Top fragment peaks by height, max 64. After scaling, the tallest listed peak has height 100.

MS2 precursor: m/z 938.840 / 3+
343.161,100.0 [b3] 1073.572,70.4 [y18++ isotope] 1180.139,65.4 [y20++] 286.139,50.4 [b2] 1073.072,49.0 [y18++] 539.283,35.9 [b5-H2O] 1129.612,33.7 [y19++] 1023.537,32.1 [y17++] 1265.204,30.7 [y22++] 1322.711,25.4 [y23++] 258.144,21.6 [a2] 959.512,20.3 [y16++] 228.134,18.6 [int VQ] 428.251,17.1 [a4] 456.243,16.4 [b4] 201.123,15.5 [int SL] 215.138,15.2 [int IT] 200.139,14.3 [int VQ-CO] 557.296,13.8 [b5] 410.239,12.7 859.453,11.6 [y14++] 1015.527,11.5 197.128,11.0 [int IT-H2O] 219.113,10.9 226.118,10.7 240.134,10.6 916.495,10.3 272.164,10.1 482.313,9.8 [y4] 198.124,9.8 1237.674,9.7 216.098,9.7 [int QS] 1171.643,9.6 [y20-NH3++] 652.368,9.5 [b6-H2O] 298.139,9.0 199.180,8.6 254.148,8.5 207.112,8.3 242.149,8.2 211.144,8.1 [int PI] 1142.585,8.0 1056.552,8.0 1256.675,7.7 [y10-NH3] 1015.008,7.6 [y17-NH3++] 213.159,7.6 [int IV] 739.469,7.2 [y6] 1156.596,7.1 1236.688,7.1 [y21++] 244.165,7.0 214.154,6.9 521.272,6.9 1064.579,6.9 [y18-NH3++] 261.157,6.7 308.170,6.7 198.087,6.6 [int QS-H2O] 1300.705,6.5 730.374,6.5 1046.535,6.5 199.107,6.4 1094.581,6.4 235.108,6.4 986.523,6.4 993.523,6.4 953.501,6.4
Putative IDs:
1. [+57.0215]-IDGITIVQSLAIMEYLEETRPIPR (tentative)
Precursor neutral mass: 2813.498 Da

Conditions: Recorded for this sample: material: liver. Digestion enzyme: trypsin. Spectra were acquired by HCD fragmentation.